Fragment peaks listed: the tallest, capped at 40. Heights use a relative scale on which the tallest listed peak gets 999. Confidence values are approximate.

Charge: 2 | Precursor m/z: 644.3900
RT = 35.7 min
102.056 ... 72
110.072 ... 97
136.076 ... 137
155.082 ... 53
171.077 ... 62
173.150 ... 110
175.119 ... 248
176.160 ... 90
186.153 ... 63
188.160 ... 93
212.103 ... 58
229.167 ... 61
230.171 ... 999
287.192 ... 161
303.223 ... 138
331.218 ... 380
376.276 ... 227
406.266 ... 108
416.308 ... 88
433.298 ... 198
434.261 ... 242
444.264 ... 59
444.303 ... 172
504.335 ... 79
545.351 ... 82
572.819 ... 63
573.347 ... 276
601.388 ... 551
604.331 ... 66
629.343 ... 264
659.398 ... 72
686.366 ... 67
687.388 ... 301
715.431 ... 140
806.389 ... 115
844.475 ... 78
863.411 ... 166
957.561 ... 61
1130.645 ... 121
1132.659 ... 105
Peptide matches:
- [+229.1629]-TIENPAGK[+229.1629]	0.99
Elemental formula: C51[13C]8H100N12[15N]2O17 | Precursor error: +4.2 ppm | Share of listed intensity explained: 61% | Backbone bonds with an ion: 7 of 7 | Source protein: Titin (Ttn, A2ASS6) | Cleavage: one end was not made by the enzyme
Matched peaks:
* 102.06 = Imm-E
* 212.10 = int. NP
* 230.17 = intact tag
* 303.22 = a1
* 331.22 = b1
* 376.28 = y1
* 416.31 = a2
* 433.30 = y2
* 444.30 = b2
* 504.34 = y3
* 545.35 = a3
* 573.35 = b3
* 601.39 = y4
* 659.40 = a4
* 687.39 = b4
* 715.43 = y5
* 844.48 = y6
* 957.56 = y7

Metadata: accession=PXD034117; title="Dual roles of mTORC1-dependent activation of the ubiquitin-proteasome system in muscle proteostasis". Sample origin: Mus musculus. The sample: material: skeletal muscle. Digest: trypsin. Recorded on Q Exactive HF.